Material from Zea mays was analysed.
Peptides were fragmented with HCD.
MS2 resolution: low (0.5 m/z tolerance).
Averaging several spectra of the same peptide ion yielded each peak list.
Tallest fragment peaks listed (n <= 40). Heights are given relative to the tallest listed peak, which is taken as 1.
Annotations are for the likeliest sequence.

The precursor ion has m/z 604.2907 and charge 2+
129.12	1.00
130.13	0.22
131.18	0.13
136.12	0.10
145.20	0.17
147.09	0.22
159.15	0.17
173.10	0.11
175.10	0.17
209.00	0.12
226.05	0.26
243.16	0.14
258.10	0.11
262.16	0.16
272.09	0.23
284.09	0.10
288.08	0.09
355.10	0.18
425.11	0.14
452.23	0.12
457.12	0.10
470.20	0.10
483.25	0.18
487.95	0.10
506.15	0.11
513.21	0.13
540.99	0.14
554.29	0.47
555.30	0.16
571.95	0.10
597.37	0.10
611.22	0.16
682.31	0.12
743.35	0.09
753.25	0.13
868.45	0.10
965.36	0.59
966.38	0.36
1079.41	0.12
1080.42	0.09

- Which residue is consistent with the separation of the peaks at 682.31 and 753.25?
  Gap of 70.94 observed, consistent with residue mass 71.04 for alanine (A).

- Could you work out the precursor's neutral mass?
  1206.567 Da, calculated as (m/z − 1.00728) × 2.

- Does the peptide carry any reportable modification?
  No reportable modification.

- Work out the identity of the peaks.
  147.09 (y1), 262.16 (y2), 425.11 (y3), 611.22 (y4), 682.31 (y5), 753.25 (y6), 868.45 (y7), 965.36 (y8), 483.25 (y8 2+), 1079.41 (y9), 243.16 (b2), 597.37 (b6), 129.12 (y1-H2O), 226.05 (b2-NH3), 136.12 (immonium Y), 159.15 (immonium W), 966.38 (y8 isotope), 1080.42 (y9 isotope)

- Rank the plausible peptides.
  KNPDAAWYDK (prob. 0.99)

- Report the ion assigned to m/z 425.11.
  What appears at m/z 425.11 is y3, namely the last 3 residues (YDK), charge 1+.

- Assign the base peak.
  At m/z 129.12: y1-H2O, corresponding to the last residue (K), charge 1+ after loss of water.

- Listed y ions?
  y1, y2, y3, y4, y5, y6, y7, y8 and y9.